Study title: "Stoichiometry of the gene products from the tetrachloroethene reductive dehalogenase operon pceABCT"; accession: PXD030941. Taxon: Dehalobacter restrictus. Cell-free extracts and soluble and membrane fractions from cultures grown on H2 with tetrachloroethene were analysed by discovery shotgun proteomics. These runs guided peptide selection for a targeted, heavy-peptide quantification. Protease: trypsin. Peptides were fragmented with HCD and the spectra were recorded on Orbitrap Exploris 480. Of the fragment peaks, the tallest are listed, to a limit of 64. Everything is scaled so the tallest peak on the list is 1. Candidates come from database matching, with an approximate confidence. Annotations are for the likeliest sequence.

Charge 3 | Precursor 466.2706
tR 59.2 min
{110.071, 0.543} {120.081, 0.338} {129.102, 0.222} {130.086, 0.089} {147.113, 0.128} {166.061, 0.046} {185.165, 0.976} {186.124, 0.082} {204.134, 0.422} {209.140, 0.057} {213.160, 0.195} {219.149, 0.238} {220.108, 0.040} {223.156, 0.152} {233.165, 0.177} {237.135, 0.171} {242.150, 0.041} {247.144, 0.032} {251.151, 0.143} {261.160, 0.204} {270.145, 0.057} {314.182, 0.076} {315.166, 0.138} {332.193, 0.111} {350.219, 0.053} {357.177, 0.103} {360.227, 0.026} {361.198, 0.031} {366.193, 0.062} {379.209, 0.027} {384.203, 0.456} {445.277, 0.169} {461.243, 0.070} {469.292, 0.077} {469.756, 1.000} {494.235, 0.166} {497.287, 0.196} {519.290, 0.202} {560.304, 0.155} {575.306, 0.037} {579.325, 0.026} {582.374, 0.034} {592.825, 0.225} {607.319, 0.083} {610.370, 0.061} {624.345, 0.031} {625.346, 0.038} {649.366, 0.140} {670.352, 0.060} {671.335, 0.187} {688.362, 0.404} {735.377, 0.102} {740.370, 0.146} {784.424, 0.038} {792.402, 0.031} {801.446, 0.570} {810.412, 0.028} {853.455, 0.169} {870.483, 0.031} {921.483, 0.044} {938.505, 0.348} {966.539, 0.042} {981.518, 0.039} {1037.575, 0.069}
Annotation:
| m/z | ion |
|---|---|
| 147.113 | y1 +K |
| 204.134 | y2 +G |
| 332.193 | y3 +Q |
| 445.277 | y4 +L |
| 560.304 | y5 +D |
| 688.362 | y6 +Q |
| 801.446 | y7 +I |
| 938.505 | y8 +H |
| 469.756 | y8++ |
| 1037.575 | y9 +V |
| 519.290 | y9++ |
| 592.825 | y10++ +F |
| 649.366 | y11++ +L |
| 213.160 | b2 +VL |
| 360.227 | b3 +F |
| 129.102 | y1-H2O |
| 130.086 | y1-NH3 |
| 186.124 | y2-H2O |
| 314.182 | y3-H2O |
| 315.166 | y3-NH3 |
| 670.352 | y6-H2O |
| 671.335 | y6-NH3 |
| 784.424 | y7-NH3 |
| 921.483 | y8-NH3 |
| 461.243 | y8-NH3++ |
| 185.165 | a2 |
| 209.140 | internal VH-CO |
| 219.149 | internal FV-CO |
| 223.156 | internal HI-CO |
| 233.165 | internal LF-CO |
| 237.135 | internal VH |
| 242.150 | internal IQ |
| 247.144 | internal FV |
| 251.151 | internal HI |
| 261.160 | internal LF |
| 350.219 | internal VHI |
| 357.177 | internal IQD |
| 379.209 | internal HIQ |
| 384.203 | internal FVH |
| 494.235 | internal HIQD |
| 497.287 | internal LFVH |
| 110.071 | Imm-H |
| 120.081 | Imm-F |
Hits:
1) VLFVHIQDLQGK, 0.99
PTMs: none; Elemental formula: C65H105N17O17; Mass error: +1.8 ppm; Protein match: Lysine--tRNA ligase (lysS, A0A857DGK2)